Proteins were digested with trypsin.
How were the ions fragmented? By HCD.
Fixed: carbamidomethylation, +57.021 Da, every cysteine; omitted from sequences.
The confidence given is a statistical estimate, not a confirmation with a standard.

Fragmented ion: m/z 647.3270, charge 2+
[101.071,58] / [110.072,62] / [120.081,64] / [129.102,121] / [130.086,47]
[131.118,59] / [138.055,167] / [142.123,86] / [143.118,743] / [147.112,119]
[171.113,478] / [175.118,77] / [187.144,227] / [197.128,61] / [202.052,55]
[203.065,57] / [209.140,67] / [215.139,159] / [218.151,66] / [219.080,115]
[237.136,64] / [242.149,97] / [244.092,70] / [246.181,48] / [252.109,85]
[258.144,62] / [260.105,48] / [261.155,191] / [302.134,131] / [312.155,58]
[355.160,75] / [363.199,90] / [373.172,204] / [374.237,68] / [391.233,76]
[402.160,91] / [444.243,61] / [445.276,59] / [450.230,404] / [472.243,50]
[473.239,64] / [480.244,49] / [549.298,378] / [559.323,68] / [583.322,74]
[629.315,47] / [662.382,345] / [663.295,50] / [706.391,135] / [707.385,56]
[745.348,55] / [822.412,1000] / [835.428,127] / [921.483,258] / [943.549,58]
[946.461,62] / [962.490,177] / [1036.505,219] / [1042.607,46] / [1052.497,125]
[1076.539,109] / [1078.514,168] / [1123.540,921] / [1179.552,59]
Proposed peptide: AVSDVCLVSSTR (prob. 0.99)
Modifications: only the fixed ones
Backbone bonds with an ion: 9 of 11
Observed mass: 1292.639 Da
Peptide ends: one end was not made by the enzyme
Residues whose order the peaks leave open: A1-V2, S10-T11
Peak labels: 143.118: a2, 171.113: b2, 175.118: y1, 203.065: internal SD, 258.144: b3, 260.105: internal VC, 302.134: internal VSD, 355.160: b4-18, 363.199: y3, 373.172: b4, 444.243: a5, 450.230: y4, 472.243: b5, 549.298: y5, 662.382: y6, 745.348: b7, 822.412: y7, 921.483: y8, 1036.505: y9, 1123.540: y10